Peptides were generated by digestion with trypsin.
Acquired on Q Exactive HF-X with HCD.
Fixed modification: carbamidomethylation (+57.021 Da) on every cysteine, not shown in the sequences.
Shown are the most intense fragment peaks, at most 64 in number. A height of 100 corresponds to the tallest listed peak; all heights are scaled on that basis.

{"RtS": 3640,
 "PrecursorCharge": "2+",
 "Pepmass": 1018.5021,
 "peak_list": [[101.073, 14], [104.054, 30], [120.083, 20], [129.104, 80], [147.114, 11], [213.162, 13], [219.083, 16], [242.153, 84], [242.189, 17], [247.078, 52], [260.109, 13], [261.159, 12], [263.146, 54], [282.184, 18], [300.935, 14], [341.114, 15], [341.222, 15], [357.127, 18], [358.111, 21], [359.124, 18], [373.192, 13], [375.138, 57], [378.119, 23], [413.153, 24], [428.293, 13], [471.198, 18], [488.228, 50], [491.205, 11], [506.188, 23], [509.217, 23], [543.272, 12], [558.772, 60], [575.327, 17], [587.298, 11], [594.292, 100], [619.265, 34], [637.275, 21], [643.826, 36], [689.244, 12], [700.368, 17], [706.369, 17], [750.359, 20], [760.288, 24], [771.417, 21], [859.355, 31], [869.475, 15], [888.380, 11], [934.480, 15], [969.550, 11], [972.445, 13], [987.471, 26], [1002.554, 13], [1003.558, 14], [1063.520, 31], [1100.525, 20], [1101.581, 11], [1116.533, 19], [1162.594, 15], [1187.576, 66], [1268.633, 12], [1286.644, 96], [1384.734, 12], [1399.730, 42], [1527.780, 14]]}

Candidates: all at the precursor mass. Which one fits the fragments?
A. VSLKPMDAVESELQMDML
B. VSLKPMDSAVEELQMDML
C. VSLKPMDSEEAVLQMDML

Result: C, VSLKPMDSEEAVLQMDML.

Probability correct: 99%
Fragment ions: imm(Q) = 101.073 | imm(M) = 104.054 | int VL = 213.162 | int MD-CO = 219.083 | int LQ = 242.153 | int LK = 242.189 | int MD = 247.078 | int QM = 260.109 | y2+ = 263.146 | b3-H2O+ = 282.184 | int VLQ = 341.222 | int LQM = 373.192 | int QMD = 375.138 | int MDM = 378.119 | b4+ = 428.293 | y4-H2O+ = 491.205 | y4+ = 509.217 | b10++ = 558.772 | b11++ = 594.292 | y5-H2O+ = 619.265 | y5+ = 637.275 | b12++ = 643.826 | b13++ = 700.368 | y6+ = 750.359 | b7+ = 771.417 | b10+ = 1116.533 | b11+ = 1187.576 | b12-H2O+ = 1268.633 | b12+ = 1286.644 | b13+ = 1399.730 | b14+ = 1527.780